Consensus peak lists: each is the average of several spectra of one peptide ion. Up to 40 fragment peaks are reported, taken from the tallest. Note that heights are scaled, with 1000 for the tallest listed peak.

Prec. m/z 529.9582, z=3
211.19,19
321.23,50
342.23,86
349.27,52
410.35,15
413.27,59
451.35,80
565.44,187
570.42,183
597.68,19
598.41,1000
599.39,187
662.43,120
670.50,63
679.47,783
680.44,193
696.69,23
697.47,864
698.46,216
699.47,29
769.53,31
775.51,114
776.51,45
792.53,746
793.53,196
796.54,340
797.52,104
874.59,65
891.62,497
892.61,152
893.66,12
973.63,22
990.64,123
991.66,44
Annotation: y3 (451.35), y4 (565.44), y5 (679.47), y6 (792.53), y7 (891.62), y8 (990.64), b6 (598.41), b7 (697.47), b7++ (349.27), b8 (796.54), y2-NH3 (321.23), y5-NH3 (662.43), y6-NH3 (775.51), y7-NH3 (874.59), y8-NH3 (973.63), b4-NH3 (413.27), a6 (570.42), b6 13C (599.39), y5 13C (680.44), b7 13C (698.46), y6-NH3 13C (776.51), y6 13C (793.53), b8 13C (797.52), y7 13C (892.61), y8 13C (991.66)
Hits:
  RSADPAVVLNNLYR: good
Chemical formula: C69H114N22O21; Explained intensity: 96%; Cleavages seen: 6 of 13; Order not shown by the fragments: R1-A6, L12-R14

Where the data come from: The sample was prepared from Zea mays. Peptide fragmentation: HCD. Fragments were measured at unit resolution, so match them within 0.5 m/z.